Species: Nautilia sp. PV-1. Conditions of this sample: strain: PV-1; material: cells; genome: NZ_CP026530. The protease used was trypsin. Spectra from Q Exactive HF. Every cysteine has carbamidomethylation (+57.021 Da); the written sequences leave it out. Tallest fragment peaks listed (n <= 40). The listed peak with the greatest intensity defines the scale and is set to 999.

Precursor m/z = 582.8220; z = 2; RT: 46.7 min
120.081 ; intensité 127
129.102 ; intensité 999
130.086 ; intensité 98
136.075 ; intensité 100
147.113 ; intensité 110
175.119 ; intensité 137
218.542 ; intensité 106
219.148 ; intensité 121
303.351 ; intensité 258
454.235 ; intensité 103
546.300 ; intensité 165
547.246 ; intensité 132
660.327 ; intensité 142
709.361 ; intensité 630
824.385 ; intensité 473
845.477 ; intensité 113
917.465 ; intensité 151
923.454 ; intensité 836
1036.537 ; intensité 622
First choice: KLVDYATQAR, confident
Mods: none; Precursor mass error: -0.4 ppm; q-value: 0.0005; Measured neutral mass: 1163.629 Da; Order not shown by the fragments: A6-A9
Fragment matches: y8 923.454; y6 709.361; y9 1036.537; y7 824.385; y5 546.300; y1 175.119; imm Y 136.075